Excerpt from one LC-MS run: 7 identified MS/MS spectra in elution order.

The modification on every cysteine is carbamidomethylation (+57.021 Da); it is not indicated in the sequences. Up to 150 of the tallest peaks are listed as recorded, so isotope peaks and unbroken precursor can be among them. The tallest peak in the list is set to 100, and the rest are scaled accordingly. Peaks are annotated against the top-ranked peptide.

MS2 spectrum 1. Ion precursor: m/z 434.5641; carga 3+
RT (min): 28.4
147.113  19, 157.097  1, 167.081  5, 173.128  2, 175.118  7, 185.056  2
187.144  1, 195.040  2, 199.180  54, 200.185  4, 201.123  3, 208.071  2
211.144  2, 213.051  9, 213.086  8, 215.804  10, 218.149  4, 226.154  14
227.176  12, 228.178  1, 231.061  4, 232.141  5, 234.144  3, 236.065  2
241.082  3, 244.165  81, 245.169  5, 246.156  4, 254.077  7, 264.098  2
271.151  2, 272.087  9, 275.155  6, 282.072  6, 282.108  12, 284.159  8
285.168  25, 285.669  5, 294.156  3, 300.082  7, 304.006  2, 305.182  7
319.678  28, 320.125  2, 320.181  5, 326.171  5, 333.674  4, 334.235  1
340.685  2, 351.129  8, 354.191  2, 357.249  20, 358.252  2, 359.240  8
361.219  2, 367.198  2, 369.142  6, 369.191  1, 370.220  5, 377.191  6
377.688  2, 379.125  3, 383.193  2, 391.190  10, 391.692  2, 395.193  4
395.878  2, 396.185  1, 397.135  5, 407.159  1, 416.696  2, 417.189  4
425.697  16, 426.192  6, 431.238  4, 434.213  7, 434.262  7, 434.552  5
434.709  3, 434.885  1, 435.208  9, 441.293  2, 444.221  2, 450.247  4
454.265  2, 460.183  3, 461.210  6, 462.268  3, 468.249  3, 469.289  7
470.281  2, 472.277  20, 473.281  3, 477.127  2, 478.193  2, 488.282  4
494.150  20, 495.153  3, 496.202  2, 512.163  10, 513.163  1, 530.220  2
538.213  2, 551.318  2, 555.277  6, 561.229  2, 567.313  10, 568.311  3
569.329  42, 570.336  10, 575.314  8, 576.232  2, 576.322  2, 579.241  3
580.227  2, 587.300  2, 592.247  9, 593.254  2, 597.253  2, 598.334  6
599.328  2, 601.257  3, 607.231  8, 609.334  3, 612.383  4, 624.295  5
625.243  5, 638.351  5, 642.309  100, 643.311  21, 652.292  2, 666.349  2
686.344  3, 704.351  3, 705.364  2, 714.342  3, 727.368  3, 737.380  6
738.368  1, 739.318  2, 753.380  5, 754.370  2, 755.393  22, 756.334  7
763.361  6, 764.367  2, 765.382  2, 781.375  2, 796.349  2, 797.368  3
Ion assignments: y1 (175.118), y2 (246.156), y3 (359.240), y4 (488.282), y5 (575.314), y6 (704.351), b2 (271.151), b3 (370.220), b4 (469.289), b5 (598.334), b6 (727.368), y6-H2O (686.344), b10-H2O++ (555.277), a4 (441.293), a5 (570.336), y5 13C (576.322)
Suggested sequence: NRVVEESELAR (90%)
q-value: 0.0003
Measured neutral mass: 1300.670 Da

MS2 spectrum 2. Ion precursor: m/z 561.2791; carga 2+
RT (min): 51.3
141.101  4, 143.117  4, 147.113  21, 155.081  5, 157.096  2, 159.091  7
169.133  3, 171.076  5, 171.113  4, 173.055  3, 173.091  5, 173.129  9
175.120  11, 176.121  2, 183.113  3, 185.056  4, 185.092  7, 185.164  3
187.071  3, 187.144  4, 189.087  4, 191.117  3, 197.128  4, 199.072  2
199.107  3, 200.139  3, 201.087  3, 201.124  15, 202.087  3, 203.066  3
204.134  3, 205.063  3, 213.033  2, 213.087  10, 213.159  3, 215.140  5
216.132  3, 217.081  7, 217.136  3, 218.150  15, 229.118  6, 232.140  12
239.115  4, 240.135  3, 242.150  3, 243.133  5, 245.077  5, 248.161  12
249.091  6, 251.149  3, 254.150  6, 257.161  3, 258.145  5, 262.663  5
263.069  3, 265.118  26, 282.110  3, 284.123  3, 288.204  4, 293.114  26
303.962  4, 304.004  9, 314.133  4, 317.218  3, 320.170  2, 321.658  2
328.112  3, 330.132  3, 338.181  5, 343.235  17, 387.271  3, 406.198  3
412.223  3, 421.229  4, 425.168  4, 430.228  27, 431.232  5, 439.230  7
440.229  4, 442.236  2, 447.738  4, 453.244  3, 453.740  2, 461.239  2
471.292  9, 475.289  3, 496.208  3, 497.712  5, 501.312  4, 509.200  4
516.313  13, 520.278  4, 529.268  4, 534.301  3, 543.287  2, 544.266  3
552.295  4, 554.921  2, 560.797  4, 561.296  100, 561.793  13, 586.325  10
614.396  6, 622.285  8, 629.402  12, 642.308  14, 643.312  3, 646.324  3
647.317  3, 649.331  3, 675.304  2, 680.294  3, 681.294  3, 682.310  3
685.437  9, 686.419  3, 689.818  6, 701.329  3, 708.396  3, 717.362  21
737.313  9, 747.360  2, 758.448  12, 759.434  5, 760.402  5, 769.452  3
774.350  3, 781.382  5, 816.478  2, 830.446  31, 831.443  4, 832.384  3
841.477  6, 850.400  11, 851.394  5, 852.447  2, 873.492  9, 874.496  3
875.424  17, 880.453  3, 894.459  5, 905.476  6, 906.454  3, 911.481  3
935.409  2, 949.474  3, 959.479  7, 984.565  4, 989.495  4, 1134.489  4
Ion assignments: y1 (175.120), y2 (288.204), y3 (387.271), y4 (516.313), y5 (629.402), y6 (758.448), y7 (905.476), y7++ (453.244), b2 (217.081), y7-CH4SO (841.477), b2-H2O (199.072), a2 (189.087), y1 13C (176.121)
Suggested sequence: TDM(ox)ELEVLR (90%)
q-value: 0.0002
Measured neutral mass: 1120.544 Da
Probably co-isolated: YEIMDGAPVK (2+, m/z 561.78): y1 (147.113), b2 (293.114), y3 (343.235), b3 (406.198), y5 (471.292), y6 (586.325), y7 (717.362), y8 (830.446)

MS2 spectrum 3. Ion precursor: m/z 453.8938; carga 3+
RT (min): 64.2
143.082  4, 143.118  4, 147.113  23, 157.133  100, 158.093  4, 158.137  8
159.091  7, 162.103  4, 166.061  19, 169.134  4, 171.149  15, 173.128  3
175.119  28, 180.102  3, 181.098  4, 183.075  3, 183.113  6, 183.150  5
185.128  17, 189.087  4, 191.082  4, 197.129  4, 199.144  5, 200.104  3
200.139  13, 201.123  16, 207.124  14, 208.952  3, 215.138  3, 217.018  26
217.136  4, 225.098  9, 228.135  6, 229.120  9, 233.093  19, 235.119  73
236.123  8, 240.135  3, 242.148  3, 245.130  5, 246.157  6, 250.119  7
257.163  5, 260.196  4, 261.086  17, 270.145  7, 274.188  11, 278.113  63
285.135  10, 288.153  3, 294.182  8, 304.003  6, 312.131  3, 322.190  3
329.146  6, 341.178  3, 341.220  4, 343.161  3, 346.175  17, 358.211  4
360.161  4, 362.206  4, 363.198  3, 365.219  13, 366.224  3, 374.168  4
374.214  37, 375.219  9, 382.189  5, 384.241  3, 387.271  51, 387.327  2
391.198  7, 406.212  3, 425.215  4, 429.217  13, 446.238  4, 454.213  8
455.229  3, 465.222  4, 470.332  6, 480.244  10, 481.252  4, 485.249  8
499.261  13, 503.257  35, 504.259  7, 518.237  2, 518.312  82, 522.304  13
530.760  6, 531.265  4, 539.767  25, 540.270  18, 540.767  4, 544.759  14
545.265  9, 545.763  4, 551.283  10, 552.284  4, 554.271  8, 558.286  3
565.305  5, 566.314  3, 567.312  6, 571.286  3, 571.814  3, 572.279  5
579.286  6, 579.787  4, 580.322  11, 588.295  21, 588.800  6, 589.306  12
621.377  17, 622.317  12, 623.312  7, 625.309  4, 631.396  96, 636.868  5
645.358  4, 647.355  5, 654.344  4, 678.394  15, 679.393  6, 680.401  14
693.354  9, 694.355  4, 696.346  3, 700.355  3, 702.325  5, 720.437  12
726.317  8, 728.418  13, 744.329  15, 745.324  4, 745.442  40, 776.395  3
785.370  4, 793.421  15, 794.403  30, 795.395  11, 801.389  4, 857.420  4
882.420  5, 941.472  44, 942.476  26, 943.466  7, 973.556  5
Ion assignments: y1 (175.119), y2 (246.157), y4 (374.214), y5 (503.257), b2 (225.098), b3 (312.131), b4 (425.215), b5 (572.279), b7 (744.329), b8 (857.420), y1-NH3 (158.093), y5-H2O (485.249), b5-H2O (554.271), b7-H2O (726.317), y4 13C (375.219), y5 13C (504.259)
Suggested sequence: SHSIFDGLEGAAR (90%)
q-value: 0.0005
Measured neutral mass: 1358.660 Da
Probably co-isolated: AIPHFTAAADAFK (3+, m/z 453.91): y1 (147.113), b2 (185.128), y2 (294.182), y3 (365.219), y4 (480.244), y5 (551.283), y6 (622.317), y7 (693.354), y8 (794.403), y9 (941.472)

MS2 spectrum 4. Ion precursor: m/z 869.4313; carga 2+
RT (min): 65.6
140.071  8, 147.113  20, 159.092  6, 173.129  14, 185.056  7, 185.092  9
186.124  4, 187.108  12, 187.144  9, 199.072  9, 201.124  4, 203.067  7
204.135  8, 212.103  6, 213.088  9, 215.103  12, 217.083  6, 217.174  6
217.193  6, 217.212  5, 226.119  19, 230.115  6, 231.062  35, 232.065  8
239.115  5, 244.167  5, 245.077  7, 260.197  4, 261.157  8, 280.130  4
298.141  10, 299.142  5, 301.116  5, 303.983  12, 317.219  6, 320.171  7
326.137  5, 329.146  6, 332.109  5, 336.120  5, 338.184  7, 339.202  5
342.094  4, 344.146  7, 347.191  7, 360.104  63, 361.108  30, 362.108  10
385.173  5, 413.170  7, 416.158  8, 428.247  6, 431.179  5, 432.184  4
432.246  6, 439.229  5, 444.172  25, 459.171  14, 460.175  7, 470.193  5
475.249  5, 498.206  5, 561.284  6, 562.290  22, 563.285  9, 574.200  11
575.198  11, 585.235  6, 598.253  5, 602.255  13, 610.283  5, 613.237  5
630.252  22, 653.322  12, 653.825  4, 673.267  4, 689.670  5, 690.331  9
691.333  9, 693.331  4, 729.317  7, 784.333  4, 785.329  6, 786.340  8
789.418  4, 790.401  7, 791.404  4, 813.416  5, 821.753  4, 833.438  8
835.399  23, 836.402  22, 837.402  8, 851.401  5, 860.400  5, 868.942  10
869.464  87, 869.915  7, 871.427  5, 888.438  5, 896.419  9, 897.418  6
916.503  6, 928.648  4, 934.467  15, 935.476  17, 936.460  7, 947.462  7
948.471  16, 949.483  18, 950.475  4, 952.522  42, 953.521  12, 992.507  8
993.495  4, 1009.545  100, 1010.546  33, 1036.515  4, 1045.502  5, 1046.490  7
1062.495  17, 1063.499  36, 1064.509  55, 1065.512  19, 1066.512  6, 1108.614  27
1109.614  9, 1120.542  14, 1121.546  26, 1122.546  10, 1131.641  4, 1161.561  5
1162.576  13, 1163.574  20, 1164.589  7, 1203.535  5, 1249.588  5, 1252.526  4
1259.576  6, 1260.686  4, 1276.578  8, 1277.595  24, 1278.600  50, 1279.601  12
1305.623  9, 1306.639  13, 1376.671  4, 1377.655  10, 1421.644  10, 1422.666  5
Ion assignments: y1 (147.113), y2 (260.197), y9 (952.522), y10 (1009.545), y11 (1108.614), b2 (215.103), b3 (329.146), b4 (444.172), b5 (630.252), b6 (729.317), b7 (786.340), y10-NH3 (992.507), a2 (187.108), a5 (602.255), internal NDW (416.158), imm W (159.092), y9 13C (953.521), y10 13C (1010.546), y11 13C (1109.614)
Suggested sequence: DVNDWVGPPNNNGVIK (90%)
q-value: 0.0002
Measured neutral mass: 1736.848 Da

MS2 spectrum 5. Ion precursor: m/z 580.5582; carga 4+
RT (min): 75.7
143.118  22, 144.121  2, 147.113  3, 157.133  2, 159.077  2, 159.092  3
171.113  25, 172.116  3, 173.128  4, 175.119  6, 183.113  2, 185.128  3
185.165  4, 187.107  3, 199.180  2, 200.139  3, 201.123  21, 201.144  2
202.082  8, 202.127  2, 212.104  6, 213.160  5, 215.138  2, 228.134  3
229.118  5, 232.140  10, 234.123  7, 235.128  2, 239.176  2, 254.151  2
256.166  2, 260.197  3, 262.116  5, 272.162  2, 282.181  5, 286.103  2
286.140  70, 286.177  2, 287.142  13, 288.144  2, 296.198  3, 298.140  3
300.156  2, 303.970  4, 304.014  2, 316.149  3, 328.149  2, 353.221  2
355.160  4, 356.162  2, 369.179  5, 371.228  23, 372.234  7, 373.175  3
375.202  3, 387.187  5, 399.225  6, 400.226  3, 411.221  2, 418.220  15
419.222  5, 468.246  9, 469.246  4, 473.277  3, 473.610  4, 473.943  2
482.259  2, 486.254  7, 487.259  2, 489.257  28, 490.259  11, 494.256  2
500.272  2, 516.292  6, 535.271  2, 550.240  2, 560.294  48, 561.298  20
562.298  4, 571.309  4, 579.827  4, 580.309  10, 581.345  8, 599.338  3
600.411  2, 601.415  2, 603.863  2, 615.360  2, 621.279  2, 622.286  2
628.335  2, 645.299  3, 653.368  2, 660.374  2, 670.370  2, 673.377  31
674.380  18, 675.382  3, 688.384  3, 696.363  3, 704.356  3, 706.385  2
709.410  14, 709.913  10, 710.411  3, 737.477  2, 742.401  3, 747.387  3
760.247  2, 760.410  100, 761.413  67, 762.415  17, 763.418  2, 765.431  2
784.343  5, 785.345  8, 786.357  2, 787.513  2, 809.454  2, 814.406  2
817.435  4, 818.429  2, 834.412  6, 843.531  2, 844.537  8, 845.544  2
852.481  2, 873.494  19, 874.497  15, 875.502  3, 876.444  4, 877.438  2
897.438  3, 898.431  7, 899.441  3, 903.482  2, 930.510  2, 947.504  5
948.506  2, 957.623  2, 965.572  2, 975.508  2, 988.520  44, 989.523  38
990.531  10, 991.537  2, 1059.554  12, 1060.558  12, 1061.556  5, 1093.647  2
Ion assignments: y1 (147.113), y2 (260.197), y5 (600.411), y6 (737.477), y8 (965.572), y9 (1093.647), y10++ (603.863), y12++ (709.410), y12+++ (473.277), y13+++ (516.292), b2 (200.139), b6 (645.299), b7++ (387.187), b2-NH3 (183.113), y12+++ 13C (473.610), y12+++ 13C2 (473.943), y12++ 13C (709.913), y12++ 13C2 (710.411)
Suggested sequence: AKMDAQQEPNIQLDHLNLLK (90%)
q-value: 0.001
Measured neutral mass: 2318.204 Da
Probably co-isolated: VADISLAAWGR (2+, m/z 579.82): b2 (171.113), y1 (175.119), y2 (232.140), b3 (286.140), b4 (399.225), y3 (418.220), b5 (486.254), y4 (489.257), y5 (560.294), b6 (599.338), y6 (673.377), y7 (760.410), y8 (873.494), y9 (988.520), y10 (1059.554)

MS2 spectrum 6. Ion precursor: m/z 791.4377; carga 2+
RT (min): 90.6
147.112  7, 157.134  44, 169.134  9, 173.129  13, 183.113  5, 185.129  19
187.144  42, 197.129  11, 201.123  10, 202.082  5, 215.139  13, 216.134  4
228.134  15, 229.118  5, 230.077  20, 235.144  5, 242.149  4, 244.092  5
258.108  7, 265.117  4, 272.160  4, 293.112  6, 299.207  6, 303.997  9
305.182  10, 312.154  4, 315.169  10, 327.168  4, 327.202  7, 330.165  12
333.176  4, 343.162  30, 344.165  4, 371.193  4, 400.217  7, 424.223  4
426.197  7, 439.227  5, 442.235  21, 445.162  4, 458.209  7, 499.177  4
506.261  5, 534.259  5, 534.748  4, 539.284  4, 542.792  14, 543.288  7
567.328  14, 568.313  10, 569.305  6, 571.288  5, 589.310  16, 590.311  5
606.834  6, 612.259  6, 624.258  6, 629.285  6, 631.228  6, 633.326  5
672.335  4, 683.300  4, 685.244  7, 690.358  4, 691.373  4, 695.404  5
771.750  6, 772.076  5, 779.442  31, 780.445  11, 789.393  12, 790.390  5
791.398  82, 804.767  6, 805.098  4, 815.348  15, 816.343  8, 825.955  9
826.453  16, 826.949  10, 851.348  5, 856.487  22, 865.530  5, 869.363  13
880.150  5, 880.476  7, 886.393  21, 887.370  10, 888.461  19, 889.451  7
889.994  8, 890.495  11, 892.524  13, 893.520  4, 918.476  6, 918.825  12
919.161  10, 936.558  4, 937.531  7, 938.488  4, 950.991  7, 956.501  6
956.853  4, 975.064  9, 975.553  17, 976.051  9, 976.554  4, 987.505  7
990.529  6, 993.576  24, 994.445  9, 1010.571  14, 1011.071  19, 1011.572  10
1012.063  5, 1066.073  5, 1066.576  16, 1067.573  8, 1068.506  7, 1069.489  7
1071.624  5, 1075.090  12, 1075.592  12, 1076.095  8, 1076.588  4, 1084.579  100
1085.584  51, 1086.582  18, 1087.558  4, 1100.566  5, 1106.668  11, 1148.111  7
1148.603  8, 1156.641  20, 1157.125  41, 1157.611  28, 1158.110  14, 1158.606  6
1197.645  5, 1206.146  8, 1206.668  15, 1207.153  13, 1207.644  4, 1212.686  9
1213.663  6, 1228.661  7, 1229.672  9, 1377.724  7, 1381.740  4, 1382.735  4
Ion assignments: y1 (147.112), y3 (333.176), y5 (569.305), y7 (779.442), y8 (892.524), y9 (993.576), y10 (1106.668), y13 (1381.740), y13++ (691.373), b2 (201.123), b6 (589.310), b7 (690.358), y3-H2O (315.169), y9-H2O (975.553), b2-H2O (183.113), b4-H2O (327.168), b5-H2O (458.209), b6-H2O (571.288), b7-H2O (672.335), a2 (173.129), b6 13C (590.311), y7 13C (780.445), y8 13C (893.520), y9-H2O 13C (976.554), y13 13C (1382.735)
Suggested sequence: SLSGMLTLPLHVGEK (90%)
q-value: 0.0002
Measured neutral mass: 1580.861 Da
Probably co-isolated: AISNNEADAVTLDGGLVYEAGLKPNNLKPVVAEFHGTK (5+, m/z 791.21): b2 (185.129), b3 (272.160), y3 (305.182), b6 (629.285), y7 (789.393), b8 (815.348), b9 (886.393), y8 (888.461), y10 (1084.579)

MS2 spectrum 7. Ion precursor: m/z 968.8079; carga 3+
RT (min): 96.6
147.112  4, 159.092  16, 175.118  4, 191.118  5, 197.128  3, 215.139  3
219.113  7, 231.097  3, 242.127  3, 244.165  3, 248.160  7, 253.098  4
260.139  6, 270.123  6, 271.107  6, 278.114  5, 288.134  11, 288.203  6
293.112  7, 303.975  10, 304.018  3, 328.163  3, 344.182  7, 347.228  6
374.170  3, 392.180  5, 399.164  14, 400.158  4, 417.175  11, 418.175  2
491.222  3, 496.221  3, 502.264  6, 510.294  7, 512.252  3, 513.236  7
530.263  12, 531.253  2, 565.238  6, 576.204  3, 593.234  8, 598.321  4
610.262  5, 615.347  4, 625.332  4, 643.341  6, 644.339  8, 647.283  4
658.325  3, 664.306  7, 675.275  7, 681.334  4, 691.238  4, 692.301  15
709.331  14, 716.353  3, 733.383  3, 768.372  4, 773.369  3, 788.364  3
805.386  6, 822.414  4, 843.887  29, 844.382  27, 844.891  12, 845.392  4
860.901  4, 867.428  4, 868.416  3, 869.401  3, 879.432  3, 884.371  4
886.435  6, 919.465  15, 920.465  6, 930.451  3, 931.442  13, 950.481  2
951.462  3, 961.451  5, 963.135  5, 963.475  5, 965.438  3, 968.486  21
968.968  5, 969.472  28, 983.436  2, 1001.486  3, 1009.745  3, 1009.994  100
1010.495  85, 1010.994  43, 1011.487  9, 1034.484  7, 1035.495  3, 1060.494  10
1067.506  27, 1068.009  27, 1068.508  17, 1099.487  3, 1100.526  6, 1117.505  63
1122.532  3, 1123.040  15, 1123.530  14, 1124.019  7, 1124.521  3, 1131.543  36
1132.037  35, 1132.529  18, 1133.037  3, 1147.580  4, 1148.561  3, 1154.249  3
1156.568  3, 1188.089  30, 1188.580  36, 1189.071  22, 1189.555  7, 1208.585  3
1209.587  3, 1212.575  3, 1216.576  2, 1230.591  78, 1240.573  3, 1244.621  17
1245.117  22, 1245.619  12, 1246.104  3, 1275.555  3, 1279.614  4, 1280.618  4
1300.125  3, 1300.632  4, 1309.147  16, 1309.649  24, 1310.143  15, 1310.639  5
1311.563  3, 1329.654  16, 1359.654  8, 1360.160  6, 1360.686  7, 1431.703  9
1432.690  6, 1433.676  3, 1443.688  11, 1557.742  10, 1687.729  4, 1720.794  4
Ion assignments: y1 (175.118), y2 (288.203), y6 (733.383), y7 (919.465), y8 (1034.484), y9 (1147.580), y14++ (867.428), y16++ (961.451), y17++ (1009.994), y18++ (1067.506), y19++ (1131.543), y20++ (1188.089), y21++ (1244.621), y22++ (1309.147), y23++ (1359.654), b2 (288.134), b3 (417.175), b4 (530.263), b5 (643.341), b7 (886.435), b15++ (879.432), y6-NH3 (716.353), y17-NH3++ (1001.486), y19-H2O++ (1122.532), y19-NH3++ (1123.040), b2-H2O (270.123), b3-H2O (399.164), b4-H2O (512.252), b5-H2O (625.332), b7-H2O (868.416), b7-NH3 (869.401), b22-H2O++ (1300.125), a2 (260.139), a4 (502.264), a5 (615.347), precursor-NH3+++ (963.135), internal TE (231.097), internal TEL (344.182), imm W (159.092), b3 13C (418.175), y7 13C (920.465), precursor-NH3+++ 13C (963.475), y17++ 13C (1010.495), y17++ 13C2 (1010.994), y8 13C (1035.495), y18++ 13C (1068.009), y18++ 13C2 (1068.508), y19++ 13C (1132.037), y19++ 13C2 (1132.529), y19++ 13C3 (1133.037), y21++ 13C (1245.117), y21++ 13C2 (1245.619), b22-H2O++ 13C (1300.632), y22++ 13C (1309.649), y22++ 13C2 (1310.143), y22++ 13C3 (1310.639), y23++ 13C (1360.160)
Suggested sequence: WTELLQDPSTATREEIDWTTNELR (99%)
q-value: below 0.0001
Measured neutral mass: 2903.402 Da

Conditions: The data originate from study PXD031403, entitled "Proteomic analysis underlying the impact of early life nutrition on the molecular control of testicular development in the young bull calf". This sample is of Bos taurus origin. Proteins were subjected to digestion with trypsin. The instrument was Q Exactive, and the fragmentation method was HCD.